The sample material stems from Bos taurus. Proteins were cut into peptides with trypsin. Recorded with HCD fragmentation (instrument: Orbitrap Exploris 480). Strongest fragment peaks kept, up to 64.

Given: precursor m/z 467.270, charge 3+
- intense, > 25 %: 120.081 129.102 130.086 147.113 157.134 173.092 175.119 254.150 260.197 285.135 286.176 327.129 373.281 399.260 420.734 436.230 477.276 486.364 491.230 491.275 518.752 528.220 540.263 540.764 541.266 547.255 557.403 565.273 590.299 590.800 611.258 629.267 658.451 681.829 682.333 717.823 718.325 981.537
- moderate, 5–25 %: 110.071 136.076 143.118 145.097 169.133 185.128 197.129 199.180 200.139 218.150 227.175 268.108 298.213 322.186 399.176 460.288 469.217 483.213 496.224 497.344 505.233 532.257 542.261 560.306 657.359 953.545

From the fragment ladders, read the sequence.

Precursor: m/z 467.270; charge: 3+; neutral mass: 1398.788 Da.

y ladder (C-terminus first), start = water + proton (19.018):
y1 147.113: +128.095 = K
y2 260.197: +113.084 = L/I
y3 373.281: +113.084 = L/I
y4 486.364: +113.083 = L/I
y5 557.403: +71.039 = A
y6 658.451: +101.048 = T
The last y ion falls 741.34 short of MH+, which corresponds to a gap (residues unknown)

Reading the b ions from the N-terminus, with a proton (1.007) as the start:
b2 285.135: +284.128 = possibly F + H (order not shown)
b3 399.176: +114.041 = N
b4 528.220: +129.044 = E
b5 629.267: +101.047 = T

Joining the ladders at b 629.267 and y 658.451: 113.08 = L/I

These singly charged ions give only part of the sequence: <gap 284.128>NETLTALLLK. I and L are not distinguished.

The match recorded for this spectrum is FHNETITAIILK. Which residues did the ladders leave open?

284.128 = FH (calculated 284.127)
The peptide's calculated mass is 1398.787 Da.

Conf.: 99%
Ion assignments: 147.11 [y1], 658.45 [y6], 129.10 [y1-H2O], 130.09 [y1-NH3], 285.14 [b2], 286.18 [int. ITA], 260.20 [y2], 120.08 [imm(F)], 611.26 [b5-H2O], 629.27 [b5], 557.40 [y5], 373.28 [y3], 486.36 [y4], 528.22 [b4], 399.26 [int. ITAI], 110.07 [imm(H)], 399.18 [b3], 298.21 [int. AII]